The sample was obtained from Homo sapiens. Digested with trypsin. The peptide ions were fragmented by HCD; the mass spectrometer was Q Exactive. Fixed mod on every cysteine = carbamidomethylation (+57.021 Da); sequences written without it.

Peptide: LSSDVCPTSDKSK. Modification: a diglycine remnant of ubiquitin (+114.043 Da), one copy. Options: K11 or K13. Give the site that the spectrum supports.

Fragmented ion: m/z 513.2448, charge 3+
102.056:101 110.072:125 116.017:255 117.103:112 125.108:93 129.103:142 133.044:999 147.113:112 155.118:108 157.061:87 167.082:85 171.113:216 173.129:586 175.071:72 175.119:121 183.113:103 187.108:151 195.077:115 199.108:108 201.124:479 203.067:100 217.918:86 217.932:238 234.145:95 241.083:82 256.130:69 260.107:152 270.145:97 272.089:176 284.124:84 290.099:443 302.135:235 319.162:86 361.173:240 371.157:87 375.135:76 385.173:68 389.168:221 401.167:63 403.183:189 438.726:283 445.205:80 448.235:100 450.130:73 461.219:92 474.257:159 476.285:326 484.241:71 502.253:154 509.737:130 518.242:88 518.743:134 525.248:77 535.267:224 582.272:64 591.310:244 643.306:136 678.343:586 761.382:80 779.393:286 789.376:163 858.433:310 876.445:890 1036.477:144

K11 is the site: LSSDVCPTSDK[GG]SK. Judged by y1 at 147.113 and y2 at 234.145, the fit is to K11 and not to K13.

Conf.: 0.99
Labelled peaks: 147.11 is y1 +K; 234.15 is y2 +S; 476.29 is y3 +K[GG]; 591.31 is y4 +D; 678.34 is y5 +S; 779.39 is y6 +T; 876.45 is y7 +P; 438.73 is y7 2+; 1036.48 is y8 +C; 518.74 is y8 2+; 201.12 is b2 +LS; 403.18 is b4 +SD; 502.25 is b5 +V; 129.10 is y1-H2O; 761.38 is y6-H2O; 858.43 is y7-H2O; 509.74 is y8-H2O 2+; 183.11 is b2-H2O; 270.15 is b3-H2O; 385.17 is b4-H2O; 484.24 is b5-H2O; 173.13 is a2; 474.26 is a5; 157.06 is int(SS-H2O); 171.11 is int(PT-CO); 175.07 is int(SS); 199.11 is int(PT); 203.07 is int(SD); 260.11 is int(VC); 272.09 is int(SSD-H2O); 284.12 is int(SDV-H2O); 290.10 is int(SSD); 302.14 is int(SDV); 375.14 is int(DVC); 389.17 is int(SSDV); 401.17 is int(PTSD); 445.21 is int(SDK[GG]); 643.31 is int(PTSDK[GG]); 133.04 is C(cam) immonium